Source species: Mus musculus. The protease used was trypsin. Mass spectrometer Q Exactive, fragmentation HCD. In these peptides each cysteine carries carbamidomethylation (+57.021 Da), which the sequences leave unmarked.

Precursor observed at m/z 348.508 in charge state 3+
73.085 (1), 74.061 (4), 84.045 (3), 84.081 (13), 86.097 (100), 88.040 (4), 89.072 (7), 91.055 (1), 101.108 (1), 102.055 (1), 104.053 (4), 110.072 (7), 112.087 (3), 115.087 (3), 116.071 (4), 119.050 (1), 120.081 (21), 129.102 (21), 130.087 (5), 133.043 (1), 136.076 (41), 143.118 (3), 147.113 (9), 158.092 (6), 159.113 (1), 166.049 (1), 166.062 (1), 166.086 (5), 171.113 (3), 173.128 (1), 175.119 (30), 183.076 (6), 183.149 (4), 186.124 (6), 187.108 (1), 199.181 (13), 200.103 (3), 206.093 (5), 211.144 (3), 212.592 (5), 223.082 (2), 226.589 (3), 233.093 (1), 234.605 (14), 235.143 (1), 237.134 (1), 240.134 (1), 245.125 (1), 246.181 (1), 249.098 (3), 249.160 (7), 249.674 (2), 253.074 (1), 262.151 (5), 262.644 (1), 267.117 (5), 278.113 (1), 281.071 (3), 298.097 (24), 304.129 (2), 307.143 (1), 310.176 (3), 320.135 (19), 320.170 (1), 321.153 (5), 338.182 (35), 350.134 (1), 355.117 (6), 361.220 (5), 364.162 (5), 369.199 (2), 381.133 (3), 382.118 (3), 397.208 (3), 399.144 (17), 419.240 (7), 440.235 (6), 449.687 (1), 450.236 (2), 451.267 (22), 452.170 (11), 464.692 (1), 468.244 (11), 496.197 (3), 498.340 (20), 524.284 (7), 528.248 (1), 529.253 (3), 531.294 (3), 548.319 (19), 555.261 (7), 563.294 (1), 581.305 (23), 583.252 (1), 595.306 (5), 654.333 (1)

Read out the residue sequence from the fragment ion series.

The precursor at m/z 348.508 with charge 3+ has a neutral mass of 1042.502 Da.

The y-ion series, read from the C-terminus, with a start of 19.018 (water plus a proton):
y1 175.119: +156.101 = R
y2 338.182: +163.063 = Y
y3 451.267: +113.085 = L/I
y4 548.319: +97.052 = P
The gap from the last y ion to the whole peptide (MH+) is 495.19, which corresponds to unidentified residues

Reading from the N-terminal end, the b series starts at a proton (1.007):
b2 298.097: +297.090 = a mass that would fit C(+57.02) + H
b3 399.144: +101.047 = T
b4 496.197: +97.053 = P

Result: <gap 297.090>TPPLYR, incomplete where a mass is shown. L stands for leucine or isoleucine, which have the same mass.

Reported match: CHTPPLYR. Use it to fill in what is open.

297.090: C[+57.0215]H, 297.090 by calculation
The peptide's calculated mass is 1042.502 Da.

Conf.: secure
Identified fragments: immonium T (74.061), immonium L/I (86.097), immonium H (110.072), immonium R-NH3 (112.087), a1 (133.043), immonium Y (136.076), y1-NH3 (158.092), y1 (175.119), int(PL-CO) (183.149), int(PL) (211.144), b2 (298.097), y2-H2O (320.170), y2-NH3 (321.153), y2 (338.182), b3-H2O (381.133), b3 (399.144), y3 (451.267), b4 (496.197), y4-NH3 (531.294), y4 (548.319)